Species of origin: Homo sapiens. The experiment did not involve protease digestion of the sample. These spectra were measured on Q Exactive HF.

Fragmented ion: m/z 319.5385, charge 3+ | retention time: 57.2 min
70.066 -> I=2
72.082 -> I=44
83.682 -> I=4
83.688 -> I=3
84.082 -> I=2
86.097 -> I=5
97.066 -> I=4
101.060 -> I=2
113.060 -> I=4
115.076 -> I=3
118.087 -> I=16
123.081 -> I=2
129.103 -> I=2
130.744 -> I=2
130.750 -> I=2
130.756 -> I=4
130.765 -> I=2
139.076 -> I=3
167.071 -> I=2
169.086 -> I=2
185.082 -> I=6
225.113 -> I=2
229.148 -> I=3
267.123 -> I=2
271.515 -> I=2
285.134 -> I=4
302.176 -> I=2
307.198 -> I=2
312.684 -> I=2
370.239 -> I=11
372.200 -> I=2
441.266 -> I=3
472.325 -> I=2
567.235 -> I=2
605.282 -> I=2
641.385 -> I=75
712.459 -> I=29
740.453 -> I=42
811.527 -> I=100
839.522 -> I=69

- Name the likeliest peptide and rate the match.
  GRTGLRVVV (confidence 0.99)

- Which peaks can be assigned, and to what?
  imm. V = 72.082, imm. L/I = 86.097, y1 = 118.087, b6-NH3(2+) = 312.684, b4 = 372.200, y4 = 472.325, b6 = 641.385, a7 = 712.459, b7 = 740.453, a8 = 811.527, b8 = 839.522

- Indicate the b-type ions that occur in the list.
  b4, b6, b7 and b8.

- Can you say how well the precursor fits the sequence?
  The calculated m/z equals 319.5382; accordingly, the error equals +1.0 ppm.